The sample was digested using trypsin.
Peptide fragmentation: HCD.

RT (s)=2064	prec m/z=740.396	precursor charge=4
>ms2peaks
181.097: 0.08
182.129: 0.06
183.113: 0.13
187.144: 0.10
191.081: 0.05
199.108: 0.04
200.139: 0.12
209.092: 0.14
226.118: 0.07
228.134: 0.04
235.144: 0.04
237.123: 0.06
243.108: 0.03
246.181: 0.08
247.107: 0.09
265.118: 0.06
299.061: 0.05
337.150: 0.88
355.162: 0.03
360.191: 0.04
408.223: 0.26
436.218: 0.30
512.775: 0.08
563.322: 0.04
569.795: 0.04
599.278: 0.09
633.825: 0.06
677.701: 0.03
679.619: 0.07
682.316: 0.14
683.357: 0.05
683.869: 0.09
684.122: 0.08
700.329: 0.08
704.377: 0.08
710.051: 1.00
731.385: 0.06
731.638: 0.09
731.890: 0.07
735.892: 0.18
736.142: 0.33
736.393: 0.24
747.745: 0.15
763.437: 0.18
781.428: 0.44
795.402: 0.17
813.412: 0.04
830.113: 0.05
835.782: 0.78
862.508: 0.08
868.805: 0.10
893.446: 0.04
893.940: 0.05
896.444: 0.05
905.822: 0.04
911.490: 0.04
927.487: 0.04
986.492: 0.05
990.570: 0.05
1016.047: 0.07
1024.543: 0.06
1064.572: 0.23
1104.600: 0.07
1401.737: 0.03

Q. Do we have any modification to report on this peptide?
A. No.

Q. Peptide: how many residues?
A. Peptide length = 26 residues.

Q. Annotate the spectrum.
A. y2 (246.181); y5 (563.322); y7 (763.437); y8 (862.508); y9 (990.570); y10 (1104.600); y18++ (1016.047); y18+++ (677.701); y19++ (1064.572); y19+++ (710.051); y20+++ (747.745); y21+++ (781.428); y22+++ (835.782); y23+++ (868.805); y24+++ (911.490); y24++++ (683.869); b3 (355.162); b14++ (813.412); b2-H2O (209.092); b3-H2O (337.150); b4-H2O (436.218); b5-H2O (599.278); b6-H2O (700.329); a2 (199.108); p-H2O++++ (735.892); p-NH3++++ (736.142); internal QV-CO (200.139); internal PQ (226.118); internal QV (228.134); internal YT-CO (237.123); internal NQ (243.108); internal YT-H2O (247.107); internal YT (265.118); internal PPSRDE (682.316); y24++++ 13C (684.122); p-NH3++++ 13C (736.393)

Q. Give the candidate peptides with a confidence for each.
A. EPQVYTLPPSRDELTKNQVSLTCLVK (high)